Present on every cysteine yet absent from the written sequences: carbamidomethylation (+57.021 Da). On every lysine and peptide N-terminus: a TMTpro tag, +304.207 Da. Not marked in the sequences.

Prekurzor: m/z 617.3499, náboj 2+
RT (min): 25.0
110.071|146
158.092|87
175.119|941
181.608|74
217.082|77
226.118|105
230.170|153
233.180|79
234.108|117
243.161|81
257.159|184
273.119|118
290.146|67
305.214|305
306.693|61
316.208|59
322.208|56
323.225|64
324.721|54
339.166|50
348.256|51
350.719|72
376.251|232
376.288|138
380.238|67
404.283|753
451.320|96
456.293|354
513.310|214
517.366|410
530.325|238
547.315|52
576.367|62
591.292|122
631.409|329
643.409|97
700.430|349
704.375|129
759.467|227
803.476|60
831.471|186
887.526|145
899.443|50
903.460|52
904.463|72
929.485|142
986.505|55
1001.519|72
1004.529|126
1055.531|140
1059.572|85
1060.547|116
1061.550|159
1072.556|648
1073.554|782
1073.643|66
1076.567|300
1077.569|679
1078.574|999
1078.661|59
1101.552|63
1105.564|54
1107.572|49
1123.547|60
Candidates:
1. PQLGMIDR | 0.99
Monoisotopic mass: 1232.6872 Da | Mass error: -1.6 ppm | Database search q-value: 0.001 | Source protein: Poly [ADP-ribose] polymerase 1 (PARP1, P09874) | Taxon: Homo sapiens | Observed mass: 1232.685 Da
Identified fragments: y1 at 175.119; y2 at 290.146; y5 at 591.292; y6 at 704.375; b2 at 530.325; b3 at 643.409; b4 at 700.430; b5 at 831.471; b7 at 1059.572; y1-NH3 at 158.092; y2-NH3 at 273.119; a5 at 803.476; cleaved tag at 305.214

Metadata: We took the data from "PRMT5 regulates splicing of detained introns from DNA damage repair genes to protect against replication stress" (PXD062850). Material from Homo sapiens was analysed. Protease used: trypsin. How were the spectra acquired? On Orbitrap Eclipse, using HCD.